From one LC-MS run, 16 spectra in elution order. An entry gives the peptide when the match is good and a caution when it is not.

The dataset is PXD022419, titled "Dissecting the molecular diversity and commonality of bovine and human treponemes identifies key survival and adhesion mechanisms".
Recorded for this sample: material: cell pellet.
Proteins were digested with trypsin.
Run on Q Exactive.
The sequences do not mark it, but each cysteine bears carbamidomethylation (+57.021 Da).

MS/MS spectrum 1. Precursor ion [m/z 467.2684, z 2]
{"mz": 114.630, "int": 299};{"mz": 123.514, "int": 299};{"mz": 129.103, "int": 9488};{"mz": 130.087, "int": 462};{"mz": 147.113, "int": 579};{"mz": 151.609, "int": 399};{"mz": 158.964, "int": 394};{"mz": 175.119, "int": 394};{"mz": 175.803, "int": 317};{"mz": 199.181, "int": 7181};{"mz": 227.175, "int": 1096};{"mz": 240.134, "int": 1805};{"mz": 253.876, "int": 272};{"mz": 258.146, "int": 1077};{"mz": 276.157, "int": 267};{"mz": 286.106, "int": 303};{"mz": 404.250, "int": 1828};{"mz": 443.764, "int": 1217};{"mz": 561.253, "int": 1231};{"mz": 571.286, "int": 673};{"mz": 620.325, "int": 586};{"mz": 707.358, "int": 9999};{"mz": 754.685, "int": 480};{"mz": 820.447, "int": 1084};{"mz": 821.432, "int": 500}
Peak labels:
mz,ion
147.113,y1
276.157,y2
404.250,y3
620.325,y5
707.358,y6
820.447,y7
227.175,b2
129.103,y1-H2O
130.087,y1-NH3
258.146,y2-H2O
199.181,a2
Candidate sequences:
#1 LLSSEKEK [near certain, 98%]
Elemental formula: C40H72N10O15 | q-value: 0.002 | Observed mass: 932.522 Da | Order not fixed by the main ion series: S4-E5

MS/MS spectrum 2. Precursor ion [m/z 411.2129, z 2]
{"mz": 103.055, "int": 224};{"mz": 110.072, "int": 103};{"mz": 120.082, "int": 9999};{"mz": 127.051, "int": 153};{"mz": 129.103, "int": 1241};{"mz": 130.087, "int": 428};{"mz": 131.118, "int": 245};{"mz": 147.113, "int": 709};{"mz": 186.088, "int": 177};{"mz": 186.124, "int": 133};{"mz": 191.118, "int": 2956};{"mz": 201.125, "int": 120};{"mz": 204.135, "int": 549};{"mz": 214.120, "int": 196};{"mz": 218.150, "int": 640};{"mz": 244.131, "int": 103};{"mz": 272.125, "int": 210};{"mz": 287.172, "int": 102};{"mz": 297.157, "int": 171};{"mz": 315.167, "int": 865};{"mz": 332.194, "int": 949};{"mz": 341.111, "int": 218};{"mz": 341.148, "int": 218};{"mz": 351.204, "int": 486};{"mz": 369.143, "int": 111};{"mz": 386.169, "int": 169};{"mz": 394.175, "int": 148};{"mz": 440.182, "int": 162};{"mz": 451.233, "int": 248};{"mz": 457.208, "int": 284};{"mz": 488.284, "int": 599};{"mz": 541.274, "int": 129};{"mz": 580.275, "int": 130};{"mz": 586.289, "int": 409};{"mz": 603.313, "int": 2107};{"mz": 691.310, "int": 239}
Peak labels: none made
Candidate sequences: no confident match
Observed mass: 820.411 Da

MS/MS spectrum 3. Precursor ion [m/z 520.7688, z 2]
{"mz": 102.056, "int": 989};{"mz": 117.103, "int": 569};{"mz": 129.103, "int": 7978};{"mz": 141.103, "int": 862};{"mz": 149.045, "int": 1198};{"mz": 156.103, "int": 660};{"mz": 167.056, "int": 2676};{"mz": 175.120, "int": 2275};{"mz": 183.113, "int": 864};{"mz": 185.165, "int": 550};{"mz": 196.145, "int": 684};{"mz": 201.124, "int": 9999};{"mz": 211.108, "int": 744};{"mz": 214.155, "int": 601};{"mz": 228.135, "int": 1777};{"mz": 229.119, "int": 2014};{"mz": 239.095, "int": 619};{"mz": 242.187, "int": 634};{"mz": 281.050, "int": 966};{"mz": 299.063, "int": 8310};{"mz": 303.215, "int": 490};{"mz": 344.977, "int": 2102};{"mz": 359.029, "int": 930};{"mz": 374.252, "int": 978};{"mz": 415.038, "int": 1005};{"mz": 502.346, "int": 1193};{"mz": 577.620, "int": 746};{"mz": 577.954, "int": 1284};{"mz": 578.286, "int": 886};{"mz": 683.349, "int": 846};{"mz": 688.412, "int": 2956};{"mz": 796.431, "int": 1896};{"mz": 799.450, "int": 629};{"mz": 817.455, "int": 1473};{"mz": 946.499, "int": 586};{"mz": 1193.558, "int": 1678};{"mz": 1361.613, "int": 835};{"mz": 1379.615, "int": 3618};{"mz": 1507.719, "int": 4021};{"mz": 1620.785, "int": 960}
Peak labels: none made
Candidate sequences: not identified
Observed mass: 1039.523 Da

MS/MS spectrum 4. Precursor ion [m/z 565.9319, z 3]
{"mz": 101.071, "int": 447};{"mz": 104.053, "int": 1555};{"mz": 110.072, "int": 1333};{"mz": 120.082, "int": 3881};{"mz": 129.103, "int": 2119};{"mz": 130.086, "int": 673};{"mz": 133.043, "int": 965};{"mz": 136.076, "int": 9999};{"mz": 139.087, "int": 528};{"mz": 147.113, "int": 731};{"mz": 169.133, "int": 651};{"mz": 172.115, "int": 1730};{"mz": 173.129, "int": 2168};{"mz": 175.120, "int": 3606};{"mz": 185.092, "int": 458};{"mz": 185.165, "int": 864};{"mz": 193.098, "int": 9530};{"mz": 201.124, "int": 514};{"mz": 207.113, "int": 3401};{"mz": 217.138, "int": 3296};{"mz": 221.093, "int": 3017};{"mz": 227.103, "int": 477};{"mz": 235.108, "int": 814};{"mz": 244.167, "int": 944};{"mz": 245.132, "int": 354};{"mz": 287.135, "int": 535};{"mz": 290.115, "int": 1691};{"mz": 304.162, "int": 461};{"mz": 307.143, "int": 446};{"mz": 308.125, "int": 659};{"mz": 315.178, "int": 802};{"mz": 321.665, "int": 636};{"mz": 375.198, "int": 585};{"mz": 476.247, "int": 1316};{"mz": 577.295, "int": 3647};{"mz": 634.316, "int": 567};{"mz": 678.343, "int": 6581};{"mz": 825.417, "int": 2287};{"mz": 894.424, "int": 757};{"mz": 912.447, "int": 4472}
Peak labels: none made
Candidate sequences: no peptide assigned
Observed mass: 1694.774 Da

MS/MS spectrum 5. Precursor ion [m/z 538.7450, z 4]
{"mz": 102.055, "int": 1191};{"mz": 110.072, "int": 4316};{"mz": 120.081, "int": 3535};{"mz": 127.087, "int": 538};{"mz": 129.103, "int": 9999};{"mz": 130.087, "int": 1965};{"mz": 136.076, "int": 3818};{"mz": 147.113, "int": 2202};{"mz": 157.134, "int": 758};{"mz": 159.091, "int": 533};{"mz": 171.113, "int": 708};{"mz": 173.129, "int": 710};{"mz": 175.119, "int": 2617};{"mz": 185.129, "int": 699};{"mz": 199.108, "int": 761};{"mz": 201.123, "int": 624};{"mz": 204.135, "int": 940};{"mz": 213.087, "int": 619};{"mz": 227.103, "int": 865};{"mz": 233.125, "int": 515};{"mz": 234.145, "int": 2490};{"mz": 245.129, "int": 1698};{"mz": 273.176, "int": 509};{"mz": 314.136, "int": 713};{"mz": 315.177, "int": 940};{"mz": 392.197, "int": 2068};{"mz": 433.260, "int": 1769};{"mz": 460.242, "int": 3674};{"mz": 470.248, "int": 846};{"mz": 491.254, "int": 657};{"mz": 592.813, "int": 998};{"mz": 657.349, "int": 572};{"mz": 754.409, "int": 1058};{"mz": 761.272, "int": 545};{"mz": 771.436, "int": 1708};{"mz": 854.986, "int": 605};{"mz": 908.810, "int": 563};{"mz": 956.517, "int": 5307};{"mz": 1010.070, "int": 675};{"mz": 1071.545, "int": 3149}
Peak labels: none made
Candidate sequences: no reliable match
Observed mass: 2150.951 Da

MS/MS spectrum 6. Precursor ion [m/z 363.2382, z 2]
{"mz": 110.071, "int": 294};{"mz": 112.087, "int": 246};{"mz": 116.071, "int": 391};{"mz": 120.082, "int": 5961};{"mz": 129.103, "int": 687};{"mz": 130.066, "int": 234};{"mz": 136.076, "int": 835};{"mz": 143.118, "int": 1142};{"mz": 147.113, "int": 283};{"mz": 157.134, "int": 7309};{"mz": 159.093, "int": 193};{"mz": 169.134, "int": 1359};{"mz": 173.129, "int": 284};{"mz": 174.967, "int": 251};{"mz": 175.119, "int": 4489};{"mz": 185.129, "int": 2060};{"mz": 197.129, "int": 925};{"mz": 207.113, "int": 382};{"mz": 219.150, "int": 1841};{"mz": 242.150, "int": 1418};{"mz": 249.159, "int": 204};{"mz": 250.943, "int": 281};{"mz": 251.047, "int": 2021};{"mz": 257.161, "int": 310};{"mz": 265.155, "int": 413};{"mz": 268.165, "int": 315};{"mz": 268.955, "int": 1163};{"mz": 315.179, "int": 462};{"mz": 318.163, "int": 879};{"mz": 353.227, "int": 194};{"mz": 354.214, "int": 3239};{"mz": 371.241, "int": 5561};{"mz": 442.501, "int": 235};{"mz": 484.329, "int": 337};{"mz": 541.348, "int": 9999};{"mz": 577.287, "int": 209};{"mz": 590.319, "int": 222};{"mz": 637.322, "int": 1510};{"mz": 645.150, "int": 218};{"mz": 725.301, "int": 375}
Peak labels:
mz,ion
175.119,y1
371.241,y3
484.329,y4
541.348,y5
185.129,b2
242.150,b3
257.161,y2-NH3
354.214,y3-NH3
157.134,a2
169.134,internal PV-CO
197.129,internal PV
268.165,internal GIP
112.087,imm(R-NH3)
Candidate sequences:
#1 ALGIPVR [toss-up, 60%]
Observed mass: 724.462 Da

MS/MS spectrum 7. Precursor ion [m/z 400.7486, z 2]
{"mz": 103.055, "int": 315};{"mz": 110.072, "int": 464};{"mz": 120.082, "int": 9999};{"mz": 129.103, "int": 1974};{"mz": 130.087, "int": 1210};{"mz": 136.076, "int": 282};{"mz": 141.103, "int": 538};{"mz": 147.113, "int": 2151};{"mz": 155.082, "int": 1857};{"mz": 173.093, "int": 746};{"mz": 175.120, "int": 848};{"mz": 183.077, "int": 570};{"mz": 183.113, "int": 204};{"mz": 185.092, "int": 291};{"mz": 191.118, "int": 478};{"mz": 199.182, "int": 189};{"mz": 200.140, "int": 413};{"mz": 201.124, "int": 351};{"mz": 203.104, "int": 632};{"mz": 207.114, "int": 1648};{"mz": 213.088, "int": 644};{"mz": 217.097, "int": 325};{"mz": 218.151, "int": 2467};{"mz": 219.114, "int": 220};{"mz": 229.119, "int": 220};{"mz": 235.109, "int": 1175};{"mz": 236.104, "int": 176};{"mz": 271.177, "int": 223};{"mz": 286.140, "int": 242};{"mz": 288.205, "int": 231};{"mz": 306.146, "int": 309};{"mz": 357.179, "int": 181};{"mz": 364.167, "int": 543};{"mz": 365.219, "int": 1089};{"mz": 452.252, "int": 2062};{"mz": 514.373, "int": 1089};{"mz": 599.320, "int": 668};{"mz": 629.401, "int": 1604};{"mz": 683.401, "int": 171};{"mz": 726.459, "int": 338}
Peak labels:
mz,ion
147.113,y1
218.151,y2
229.119,b2
286.140,b3
129.103,y1-H2O
130.087,y1-NH3
200.140,y2-H2O
452.252,b5-H2O
201.124,a2
357.179,internal DGIA
Candidate sequences:
#1 IDGIALAK [toss-up, 55%]
Observed mass: 799.483 Da

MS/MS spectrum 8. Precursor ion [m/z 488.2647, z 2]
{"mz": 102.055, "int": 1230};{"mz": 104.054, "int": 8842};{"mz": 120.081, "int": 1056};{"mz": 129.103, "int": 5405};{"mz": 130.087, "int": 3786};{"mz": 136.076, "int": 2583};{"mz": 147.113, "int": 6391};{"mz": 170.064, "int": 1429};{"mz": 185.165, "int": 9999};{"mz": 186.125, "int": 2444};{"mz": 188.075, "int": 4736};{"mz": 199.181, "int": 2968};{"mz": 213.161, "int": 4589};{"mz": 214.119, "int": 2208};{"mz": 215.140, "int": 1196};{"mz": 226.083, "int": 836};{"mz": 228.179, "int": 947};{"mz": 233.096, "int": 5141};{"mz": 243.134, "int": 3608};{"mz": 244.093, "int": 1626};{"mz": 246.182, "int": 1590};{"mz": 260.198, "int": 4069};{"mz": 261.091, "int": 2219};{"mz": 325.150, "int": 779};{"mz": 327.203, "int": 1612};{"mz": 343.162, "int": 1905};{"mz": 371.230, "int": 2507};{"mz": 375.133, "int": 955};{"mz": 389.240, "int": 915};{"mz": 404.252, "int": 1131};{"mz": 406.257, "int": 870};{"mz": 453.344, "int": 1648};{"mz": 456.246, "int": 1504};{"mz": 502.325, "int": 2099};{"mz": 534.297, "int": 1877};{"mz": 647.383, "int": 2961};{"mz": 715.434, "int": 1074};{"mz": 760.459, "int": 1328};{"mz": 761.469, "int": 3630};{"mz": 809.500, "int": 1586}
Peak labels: none made
Candidate sequences: none found
Observed mass: 974.515 Da

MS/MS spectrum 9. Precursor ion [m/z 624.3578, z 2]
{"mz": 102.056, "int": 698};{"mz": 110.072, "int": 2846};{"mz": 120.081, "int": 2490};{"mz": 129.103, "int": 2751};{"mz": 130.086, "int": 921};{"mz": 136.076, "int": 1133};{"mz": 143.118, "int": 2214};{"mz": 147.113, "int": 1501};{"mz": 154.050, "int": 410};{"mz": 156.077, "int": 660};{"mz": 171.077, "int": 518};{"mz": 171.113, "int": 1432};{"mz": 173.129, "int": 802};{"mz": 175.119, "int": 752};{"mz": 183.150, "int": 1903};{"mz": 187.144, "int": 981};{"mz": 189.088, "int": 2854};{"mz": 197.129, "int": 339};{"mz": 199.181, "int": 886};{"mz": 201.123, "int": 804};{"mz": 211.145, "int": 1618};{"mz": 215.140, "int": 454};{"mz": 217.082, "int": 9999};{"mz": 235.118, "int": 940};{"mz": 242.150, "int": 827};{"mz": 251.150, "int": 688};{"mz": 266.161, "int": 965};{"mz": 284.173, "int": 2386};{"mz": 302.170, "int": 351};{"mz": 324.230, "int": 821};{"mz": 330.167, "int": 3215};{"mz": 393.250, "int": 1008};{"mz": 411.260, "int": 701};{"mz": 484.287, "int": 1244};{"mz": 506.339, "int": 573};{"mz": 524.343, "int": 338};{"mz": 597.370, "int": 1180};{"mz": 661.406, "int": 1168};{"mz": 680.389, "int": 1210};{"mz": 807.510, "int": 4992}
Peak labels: none made
Candidate sequences: unassigned
Observed mass: 1246.701 Da

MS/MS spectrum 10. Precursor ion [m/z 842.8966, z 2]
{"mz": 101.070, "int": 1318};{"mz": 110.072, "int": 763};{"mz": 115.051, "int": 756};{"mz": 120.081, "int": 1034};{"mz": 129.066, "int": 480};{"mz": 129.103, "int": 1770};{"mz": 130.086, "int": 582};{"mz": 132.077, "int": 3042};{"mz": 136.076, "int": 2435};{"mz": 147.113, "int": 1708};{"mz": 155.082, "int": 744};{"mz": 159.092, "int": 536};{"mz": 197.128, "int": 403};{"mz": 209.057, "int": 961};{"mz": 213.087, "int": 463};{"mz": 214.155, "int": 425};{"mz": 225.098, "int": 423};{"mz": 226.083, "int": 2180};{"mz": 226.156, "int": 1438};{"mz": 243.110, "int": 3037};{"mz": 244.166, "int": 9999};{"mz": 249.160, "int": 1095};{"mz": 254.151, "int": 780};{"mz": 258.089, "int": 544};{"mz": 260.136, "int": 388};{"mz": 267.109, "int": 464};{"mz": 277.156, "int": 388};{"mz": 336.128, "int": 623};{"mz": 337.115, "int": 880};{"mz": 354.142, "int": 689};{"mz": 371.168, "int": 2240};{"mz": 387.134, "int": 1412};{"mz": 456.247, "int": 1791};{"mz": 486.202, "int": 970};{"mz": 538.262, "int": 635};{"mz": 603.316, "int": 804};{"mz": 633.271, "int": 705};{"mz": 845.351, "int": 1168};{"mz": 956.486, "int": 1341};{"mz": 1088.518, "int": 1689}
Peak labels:
mz,ion
147.113,y1
277.156,b2
129.103,y1-H2O
130.086,y1-NH3
249.160,a2
136.076,imm(Y)
159.092,imm(W)
Candidate sequences:
#1 IYGDWTTVNMNGWK [toss-up, 55%]
Observed mass: 1683.779 Da

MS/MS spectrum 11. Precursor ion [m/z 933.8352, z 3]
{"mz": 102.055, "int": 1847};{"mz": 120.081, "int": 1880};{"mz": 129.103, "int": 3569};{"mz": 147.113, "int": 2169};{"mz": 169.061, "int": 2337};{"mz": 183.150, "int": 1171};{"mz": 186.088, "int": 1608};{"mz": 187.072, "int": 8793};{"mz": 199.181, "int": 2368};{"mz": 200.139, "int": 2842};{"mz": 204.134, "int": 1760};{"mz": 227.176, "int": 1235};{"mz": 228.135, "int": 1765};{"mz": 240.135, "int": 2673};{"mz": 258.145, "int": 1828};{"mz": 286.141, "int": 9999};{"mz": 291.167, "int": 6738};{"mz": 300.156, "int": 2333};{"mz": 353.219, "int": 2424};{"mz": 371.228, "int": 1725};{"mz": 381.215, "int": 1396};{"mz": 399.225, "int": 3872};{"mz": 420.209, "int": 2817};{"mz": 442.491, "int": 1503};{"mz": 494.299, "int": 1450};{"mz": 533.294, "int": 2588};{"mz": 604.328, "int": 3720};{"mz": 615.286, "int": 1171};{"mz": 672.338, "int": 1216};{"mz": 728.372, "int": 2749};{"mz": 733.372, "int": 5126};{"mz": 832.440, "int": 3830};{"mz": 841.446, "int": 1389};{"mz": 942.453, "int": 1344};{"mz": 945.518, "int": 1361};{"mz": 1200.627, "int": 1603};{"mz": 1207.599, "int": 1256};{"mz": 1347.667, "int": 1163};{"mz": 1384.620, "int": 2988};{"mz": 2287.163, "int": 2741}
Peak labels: none made
Candidate sequences: unassigned
Observed mass: 2798.484 Da
Some peaks fit a peptide that may have been co-isolated: EGVILINTGRGELVDTDALVEALESGK/3 at m/z 933.50, with y1 147.113, b2 187.072, y2 204.134, b3 286.141, y3 291.167, b4 399.225, y4 420.209, y5 533.294, y6 604.328, y7 733.372, y8 832.440, y13 1347.667, y22 2287.163

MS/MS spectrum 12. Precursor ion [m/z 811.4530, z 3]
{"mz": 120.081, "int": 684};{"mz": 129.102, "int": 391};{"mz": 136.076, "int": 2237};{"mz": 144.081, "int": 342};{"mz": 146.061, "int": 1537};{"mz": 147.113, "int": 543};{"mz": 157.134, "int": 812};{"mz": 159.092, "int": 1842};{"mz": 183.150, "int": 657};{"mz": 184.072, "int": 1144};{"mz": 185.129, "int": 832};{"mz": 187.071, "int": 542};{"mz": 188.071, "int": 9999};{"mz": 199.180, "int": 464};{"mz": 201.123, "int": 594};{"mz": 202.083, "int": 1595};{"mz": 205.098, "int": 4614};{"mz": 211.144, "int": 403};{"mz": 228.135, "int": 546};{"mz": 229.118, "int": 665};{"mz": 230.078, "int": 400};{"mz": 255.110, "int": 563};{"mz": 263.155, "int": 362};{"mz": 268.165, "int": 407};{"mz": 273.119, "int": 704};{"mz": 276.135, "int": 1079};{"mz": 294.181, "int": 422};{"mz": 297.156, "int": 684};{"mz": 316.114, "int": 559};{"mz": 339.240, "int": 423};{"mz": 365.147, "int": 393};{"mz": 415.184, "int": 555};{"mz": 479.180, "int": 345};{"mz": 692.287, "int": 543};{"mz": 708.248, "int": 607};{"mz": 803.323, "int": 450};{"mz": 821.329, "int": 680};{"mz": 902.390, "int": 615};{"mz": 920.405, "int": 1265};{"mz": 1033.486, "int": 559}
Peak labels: none made
Candidate sequences: unidentified
Observed mass: 2431.337 Da

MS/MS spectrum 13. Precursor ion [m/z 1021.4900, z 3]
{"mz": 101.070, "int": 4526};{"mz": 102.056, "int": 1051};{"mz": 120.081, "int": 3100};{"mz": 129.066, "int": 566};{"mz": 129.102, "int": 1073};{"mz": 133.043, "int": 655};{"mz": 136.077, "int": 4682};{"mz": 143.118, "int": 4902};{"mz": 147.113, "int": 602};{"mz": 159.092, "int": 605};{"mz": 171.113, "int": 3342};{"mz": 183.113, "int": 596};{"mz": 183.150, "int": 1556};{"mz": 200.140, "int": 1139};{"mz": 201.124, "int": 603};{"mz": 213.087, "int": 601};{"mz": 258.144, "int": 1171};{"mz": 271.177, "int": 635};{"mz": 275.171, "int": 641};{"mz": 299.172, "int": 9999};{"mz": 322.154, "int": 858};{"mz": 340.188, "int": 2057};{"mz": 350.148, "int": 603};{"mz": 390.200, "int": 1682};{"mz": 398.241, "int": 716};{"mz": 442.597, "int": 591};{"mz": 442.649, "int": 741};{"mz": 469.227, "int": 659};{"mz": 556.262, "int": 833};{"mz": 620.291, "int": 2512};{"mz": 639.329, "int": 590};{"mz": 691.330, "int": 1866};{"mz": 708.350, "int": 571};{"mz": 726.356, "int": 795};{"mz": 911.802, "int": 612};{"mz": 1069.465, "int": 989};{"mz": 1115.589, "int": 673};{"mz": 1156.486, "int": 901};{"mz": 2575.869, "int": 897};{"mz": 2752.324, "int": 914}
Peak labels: none made
Candidate sequences: none found
Observed mass: 3061.448 Da
Some peaks fit a peptide that may have been co-isolated: GIQVPIEESLGIETEYFSACFATEDQK/3 at m/z 1021.15, with y1 147.113, b2 171.113, y2 275.171, b3 299.172, y3 390.200, b4 398.241, y5 620.291, y6 691.330, y9 1069.465, y10 1156.486

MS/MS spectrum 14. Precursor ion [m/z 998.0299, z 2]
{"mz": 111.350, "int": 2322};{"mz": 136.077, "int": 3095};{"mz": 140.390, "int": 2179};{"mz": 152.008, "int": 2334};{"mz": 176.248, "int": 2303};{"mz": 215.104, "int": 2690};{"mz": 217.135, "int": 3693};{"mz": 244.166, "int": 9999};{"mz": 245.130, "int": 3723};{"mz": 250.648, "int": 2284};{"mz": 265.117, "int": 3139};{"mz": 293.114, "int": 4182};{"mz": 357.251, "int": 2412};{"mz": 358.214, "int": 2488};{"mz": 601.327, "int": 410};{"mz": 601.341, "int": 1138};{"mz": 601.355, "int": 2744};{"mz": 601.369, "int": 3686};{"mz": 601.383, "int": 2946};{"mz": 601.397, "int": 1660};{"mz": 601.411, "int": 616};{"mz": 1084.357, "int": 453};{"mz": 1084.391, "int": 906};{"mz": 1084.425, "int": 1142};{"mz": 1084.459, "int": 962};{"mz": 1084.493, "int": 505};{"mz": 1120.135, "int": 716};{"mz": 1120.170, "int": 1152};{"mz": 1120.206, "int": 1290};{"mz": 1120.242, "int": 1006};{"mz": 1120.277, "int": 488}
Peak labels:
mz,ion
244.166,y2
357.251,y3
601.369,y5
293.114,b2
265.117,a2
358.214,internal LPF
136.077,imm(Y)
Candidate sequences:
#1 EYVDALVAFDASLPFLPK [toss-up, 60%]
Observed mass: 1994.045 Da

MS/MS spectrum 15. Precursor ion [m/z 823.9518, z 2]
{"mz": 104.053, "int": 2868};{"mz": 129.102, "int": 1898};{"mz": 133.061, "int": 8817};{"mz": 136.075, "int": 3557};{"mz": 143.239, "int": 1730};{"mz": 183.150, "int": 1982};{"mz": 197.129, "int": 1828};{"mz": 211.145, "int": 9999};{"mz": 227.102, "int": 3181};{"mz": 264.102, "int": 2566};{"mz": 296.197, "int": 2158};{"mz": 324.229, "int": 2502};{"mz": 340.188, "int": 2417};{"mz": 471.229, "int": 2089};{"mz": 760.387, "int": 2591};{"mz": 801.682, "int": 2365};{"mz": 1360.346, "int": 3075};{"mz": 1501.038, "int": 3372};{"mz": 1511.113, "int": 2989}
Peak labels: none made
Candidate sequences: no peptide assigned
Observed mass: 1645.889 Da

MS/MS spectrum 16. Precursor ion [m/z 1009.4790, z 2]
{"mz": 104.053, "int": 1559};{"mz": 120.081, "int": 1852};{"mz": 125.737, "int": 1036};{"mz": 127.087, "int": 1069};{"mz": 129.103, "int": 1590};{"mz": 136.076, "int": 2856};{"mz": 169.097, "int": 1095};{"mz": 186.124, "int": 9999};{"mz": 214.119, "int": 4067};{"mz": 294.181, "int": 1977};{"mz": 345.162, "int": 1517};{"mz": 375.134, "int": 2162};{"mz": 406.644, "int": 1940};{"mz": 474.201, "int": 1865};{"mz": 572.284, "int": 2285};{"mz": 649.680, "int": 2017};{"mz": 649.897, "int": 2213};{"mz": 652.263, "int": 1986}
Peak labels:
mz,ion
294.181,y2
214.119,b2
345.162,b3
474.201,b4
129.103,y1-H2O
186.124,a2
375.134,internal MEN
104.053,imm(M)
120.081,imm(F)
136.076,imm(Y)
Candidate sequences:
#1 NVMENLEAMGMLLDYFK [likely, 80%]
Observed mass: 2016.943 Da